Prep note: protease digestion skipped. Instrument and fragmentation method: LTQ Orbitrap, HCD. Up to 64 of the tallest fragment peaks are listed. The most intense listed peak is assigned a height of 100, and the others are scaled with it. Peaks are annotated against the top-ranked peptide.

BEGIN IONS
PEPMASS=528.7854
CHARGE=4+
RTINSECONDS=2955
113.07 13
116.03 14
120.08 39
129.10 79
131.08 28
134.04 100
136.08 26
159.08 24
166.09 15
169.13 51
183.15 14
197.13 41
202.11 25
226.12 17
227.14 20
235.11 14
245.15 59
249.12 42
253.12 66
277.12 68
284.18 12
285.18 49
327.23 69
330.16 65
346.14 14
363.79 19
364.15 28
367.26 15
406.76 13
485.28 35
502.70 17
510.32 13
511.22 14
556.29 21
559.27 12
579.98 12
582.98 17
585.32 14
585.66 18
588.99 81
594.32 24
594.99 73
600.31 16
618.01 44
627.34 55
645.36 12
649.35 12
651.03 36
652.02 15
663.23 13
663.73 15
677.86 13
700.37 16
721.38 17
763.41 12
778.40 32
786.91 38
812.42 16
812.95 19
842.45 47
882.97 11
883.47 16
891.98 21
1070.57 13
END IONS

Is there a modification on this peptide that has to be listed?
No modifications to list.

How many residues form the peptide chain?
19 amino acid residues.

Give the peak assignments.
134.04  y1+
330.16  y3+
700.37  y12++
652.02  y17+++
159.08  b2+
600.31  b6+
649.35  b11++
677.86  b12++
721.38  b13++
778.40  b14++
842.45  b15++
891.98  b16++
594.99  b16+++
627.34  b17+++
116.03  y1-H2O+
812.42  y14-NH3++
882.97  b16-H2O++
883.47  b16-NH3++
131.08  a2+

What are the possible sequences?
GTGQKQIWRIEGSNKVPVD [0.99]

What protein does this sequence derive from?
Gelsolin (GSN, P06396), residues 443 to 461.